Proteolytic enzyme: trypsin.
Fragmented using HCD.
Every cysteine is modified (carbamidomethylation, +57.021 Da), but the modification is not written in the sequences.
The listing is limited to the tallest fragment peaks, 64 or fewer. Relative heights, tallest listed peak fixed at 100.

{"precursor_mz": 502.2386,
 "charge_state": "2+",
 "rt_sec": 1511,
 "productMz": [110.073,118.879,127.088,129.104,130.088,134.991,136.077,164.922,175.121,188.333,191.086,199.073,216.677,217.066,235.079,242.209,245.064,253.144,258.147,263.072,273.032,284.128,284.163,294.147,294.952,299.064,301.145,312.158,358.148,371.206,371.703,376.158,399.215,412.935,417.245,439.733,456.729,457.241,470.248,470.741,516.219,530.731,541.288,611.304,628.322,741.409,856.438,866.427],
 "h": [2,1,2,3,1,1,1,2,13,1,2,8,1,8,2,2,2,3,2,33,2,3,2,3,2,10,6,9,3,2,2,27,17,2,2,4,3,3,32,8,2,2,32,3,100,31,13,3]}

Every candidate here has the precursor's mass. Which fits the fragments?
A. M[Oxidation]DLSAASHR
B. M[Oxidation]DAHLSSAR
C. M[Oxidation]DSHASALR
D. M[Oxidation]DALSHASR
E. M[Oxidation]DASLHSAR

A - M[Oxidation]DLSAASHR. Ion types: b and y; matched: 10 for A, 5 for B, 5 for C, 6 for D and 6 for E.

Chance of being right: 99%
Peak identities: 628.32 y6, 263.07 b2, 470.25 y4, 541.29 y5, 741.41 y7, 376.16 b3, 399.22 y3, 856.44 y8, 175.12 y1, 312.16 b3-CH4SO, 199.07 b2-CH4SO, 611.30 y6-NH3, 358.15 b3-H2O, 516.22 b5-H2O, 371.21 y7(2+), 110.07 imm(H), 245.06 b2-H2O, 235.08 a2